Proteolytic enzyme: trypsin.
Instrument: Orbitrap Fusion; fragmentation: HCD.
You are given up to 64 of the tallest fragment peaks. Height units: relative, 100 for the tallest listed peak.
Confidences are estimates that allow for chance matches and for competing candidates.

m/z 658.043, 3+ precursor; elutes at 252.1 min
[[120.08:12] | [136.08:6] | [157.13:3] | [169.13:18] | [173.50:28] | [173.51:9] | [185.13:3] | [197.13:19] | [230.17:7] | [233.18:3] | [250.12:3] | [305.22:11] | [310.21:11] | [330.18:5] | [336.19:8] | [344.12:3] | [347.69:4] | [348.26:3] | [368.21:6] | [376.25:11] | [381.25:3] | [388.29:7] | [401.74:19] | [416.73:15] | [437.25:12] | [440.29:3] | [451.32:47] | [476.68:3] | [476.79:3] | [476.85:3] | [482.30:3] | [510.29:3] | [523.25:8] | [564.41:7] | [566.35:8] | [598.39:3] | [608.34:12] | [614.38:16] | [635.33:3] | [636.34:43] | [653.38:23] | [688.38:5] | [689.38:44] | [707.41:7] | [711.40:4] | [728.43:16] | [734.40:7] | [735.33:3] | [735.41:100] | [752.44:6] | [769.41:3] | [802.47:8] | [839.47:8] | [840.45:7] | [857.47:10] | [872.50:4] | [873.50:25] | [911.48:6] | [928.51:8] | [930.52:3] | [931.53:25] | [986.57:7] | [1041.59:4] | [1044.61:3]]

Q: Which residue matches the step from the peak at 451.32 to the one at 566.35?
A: The spacing of 115.03 matches aspartate (D), whose residue mass is 115.03.

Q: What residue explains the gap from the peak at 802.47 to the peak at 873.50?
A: The residue matching the gap of 71.03 is alanine (A), residue mass 71.04.

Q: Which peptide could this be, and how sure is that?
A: [TMTpro]-APSQ[Deamidated]LALFSVSDK[TMTpro], 0.95

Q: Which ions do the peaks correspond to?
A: 451.32: y1, 566.35: y2, 653.38: y3, 752.44: y4, 839.47: y5, 376.25: b1, 689.38: b4, 802.47: b5, 873.50: b6, 348.26: a1, 986.57: precursor^2+, 120.08: F immonium, 305.22: whole tag